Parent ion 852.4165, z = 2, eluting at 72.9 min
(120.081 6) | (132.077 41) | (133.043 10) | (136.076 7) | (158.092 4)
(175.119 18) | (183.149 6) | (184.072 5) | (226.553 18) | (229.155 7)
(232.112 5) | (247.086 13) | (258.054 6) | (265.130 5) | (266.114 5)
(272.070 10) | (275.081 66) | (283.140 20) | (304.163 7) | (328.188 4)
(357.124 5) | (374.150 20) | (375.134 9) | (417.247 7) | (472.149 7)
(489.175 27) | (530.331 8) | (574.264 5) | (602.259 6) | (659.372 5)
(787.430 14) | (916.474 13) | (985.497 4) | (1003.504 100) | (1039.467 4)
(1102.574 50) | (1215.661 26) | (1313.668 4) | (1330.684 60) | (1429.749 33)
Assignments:
y_1	175.119
y_2	304.163
y_3	417.247
y_4	530.331
y_5	659.372
y_6	787.430
y_7	916.474
y_8	1003.504
y_9	1102.574
y_10	1215.661
y_11	1330.684
y_12	1429.749
b_2	275.081
b_3	374.150
b_4	489.175
b_5	602.259
y_1-17	158.092
y_8-18	985.497
y_11-17	1313.668
b_2-17	258.054
b_3-17	357.124
b_4-17	472.149
a_2	247.086
a_5	574.264
int(VDL)	328.188
int(C(+57.02)VD)	375.134
Imm-C(cam)	133.043
Peptide: NC(+57.02)VDLVSEQELLER (prob. 0.99)
Modified residues: carbamidomethylation on C2
Share of listed intensity explained: 79%
Bond coverage: 12 of 13
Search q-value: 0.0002
Measured neutral mass: 1702.818 Da
Order taken from the database: N1-C2

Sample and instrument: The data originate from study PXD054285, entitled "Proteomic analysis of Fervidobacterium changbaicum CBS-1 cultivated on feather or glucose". Sampled organism(s): Fervidobacterium changbaicum. Conditions of this sample: strain: CBS-1; genome: CP026721. Digestion was done with trypsin. These spectra were measured on Orbitrap Exploris 480.